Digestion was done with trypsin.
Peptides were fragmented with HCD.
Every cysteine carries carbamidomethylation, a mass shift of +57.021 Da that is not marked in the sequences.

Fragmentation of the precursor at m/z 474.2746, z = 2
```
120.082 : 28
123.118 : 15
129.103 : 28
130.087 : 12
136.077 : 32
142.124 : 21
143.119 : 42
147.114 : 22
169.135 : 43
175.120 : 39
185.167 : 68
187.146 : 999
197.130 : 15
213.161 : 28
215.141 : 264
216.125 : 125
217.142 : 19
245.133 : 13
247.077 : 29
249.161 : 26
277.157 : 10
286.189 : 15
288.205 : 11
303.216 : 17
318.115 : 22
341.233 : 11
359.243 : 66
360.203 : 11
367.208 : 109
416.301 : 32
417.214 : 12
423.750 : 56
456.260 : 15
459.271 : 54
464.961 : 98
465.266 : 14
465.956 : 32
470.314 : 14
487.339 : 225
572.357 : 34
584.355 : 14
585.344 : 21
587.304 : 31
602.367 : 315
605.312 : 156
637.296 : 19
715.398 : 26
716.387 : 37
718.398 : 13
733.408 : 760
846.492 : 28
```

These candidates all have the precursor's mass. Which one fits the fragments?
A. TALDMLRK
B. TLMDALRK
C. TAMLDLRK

The answer is B. Matched b and y ions: 5 for A, 10 for B and 6 for C.

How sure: almost certain, 99%
Peaks accounted for: 129.10 -> y1-H2O | 130.09 -> y1-NH3 | 147.11 -> y1 | 187.15 -> a2 | 197.13 -> b2-H2O | 215.14 -> b2 | 245.13 -> int(LM) | 247.08 -> int(MD) | 286.19 -> y2-NH3 | 303.22 -> y2 | 318.12 -> int(MDA) | 341.23 -> int(ALR) | 367.21 -> y6^2 | 416.30 -> y3 | 423.75 -> y7^2 | 456.26 -> int(DALR) | 465.27 -> precursor-H2O^2 | 470.31 -> y4-NH3 | 487.34 -> y4 | 584.36 -> y5-H2O | 585.34 -> y5-NH3 | 602.37 -> y5 | 715.40 -> y6-H2O | 716.39 -> y6-NH3 | 733.41 -> y6 | 846.49 -> y7